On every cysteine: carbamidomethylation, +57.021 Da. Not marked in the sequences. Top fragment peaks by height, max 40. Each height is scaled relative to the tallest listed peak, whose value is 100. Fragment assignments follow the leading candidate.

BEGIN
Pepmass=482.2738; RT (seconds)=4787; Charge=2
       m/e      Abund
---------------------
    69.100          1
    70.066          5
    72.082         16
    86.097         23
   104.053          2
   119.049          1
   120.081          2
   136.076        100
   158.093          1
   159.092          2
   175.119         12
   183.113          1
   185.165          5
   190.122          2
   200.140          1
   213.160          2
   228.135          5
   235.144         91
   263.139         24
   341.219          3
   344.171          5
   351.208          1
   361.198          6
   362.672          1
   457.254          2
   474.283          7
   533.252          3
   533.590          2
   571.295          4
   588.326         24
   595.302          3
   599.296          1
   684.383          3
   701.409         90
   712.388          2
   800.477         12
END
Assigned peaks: y1 +R at 175.119 | y2 +W at 361.198 | y3 +L at 474.283 | y4 +N at 588.326 | y5 +L at 701.409 | y5++ at 351.208 | y6 +V at 800.477 | b2 +YV at 263.139 | y1-NH3 at 158.093 | y2-NH3 at 344.171 | y3-NH3 at 457.254 | y4-NH3 at 571.295 | y5-NH3 at 684.383 | a2 at 235.144 | internal-VL-CO at 185.165 | internal-LN-CO at 200.140 | internal-VL at 213.160 | internal-LN at 228.135 | internal-LNL at 341.219 | imm. V at 72.082 | imm. L/I at 86.097 | imm. Y at 136.076 | imm. W at 159.092
Ranking:
1. YVLNLWR	secure
Error: -0.8 ppm
Cleavages seen: 6 of 6
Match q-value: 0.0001

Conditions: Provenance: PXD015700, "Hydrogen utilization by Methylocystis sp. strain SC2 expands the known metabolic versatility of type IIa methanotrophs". The biological material was derived from Methylocystis hydrogenophila. Experimental condition: strain: SC2; material: cells. The proteins underwent trypsin digestion. Mass spectrometer used: Q Exactive.